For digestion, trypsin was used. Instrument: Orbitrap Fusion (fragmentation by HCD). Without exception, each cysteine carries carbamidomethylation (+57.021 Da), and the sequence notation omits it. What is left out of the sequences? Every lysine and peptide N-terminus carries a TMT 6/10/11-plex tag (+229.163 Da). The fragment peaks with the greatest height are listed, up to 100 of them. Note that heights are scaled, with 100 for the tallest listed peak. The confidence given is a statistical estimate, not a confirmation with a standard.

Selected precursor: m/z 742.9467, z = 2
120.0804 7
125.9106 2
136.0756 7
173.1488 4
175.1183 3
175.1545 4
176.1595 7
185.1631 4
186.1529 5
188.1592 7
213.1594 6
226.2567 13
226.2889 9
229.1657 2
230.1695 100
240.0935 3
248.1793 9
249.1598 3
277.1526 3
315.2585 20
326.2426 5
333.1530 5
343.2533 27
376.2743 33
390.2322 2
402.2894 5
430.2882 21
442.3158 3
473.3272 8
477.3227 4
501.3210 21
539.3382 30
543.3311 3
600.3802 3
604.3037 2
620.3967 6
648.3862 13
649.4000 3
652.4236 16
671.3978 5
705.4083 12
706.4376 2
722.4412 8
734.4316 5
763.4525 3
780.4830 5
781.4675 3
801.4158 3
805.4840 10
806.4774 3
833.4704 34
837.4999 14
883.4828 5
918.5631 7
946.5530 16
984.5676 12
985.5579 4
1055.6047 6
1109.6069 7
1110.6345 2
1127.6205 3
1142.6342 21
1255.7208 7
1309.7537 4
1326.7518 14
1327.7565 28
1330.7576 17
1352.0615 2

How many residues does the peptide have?
Number of residues: 9.

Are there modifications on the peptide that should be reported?
None to report.

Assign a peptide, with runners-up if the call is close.
LSAFGQIYK
ID confidence: 99%

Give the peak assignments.
F immonium at 120.0804, Y immonium at 136.0756, whole tag at 230.1695, int. IY-CO at 249.1598, int. IY at 277.1526, a(1) at 315.2585, int. FGQ at 333.1530, b(1) at 343.2533, y(1) at 376.2743, a(2) at 402.2894, b(2) at 430.2882, a(3) at 473.3272, b(3) at 501.3210, y(2) at 539.3382, a(4) at 620.3967, b(4) at 648.3862, y(3) at 652.4236, b(5) at 705.4083, precursor-NH3^2 at 734.4316, y(4)-NH3 at 763.4525, y(4) at 780.4830, b(6) at 833.4704, y(5) at 837.4999, a(7) at 918.5631, b(7) at 946.5530, y(6) at 984.5676, y(7) at 1055.6047, b(8) at 1109.6069, y(8) at 1142.6342

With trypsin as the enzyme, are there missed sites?
Missed cleavages: none.

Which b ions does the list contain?
b1, b2, b3, b4, b5, b6, b7 and b8.

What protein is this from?
Spermatid perinuclear RNA-binding protein (STRBP, Q96SI9), residues 316 to 324.

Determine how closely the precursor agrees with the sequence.
The error is -1.1 ppm relative to the theoretical m/z of 742.9475.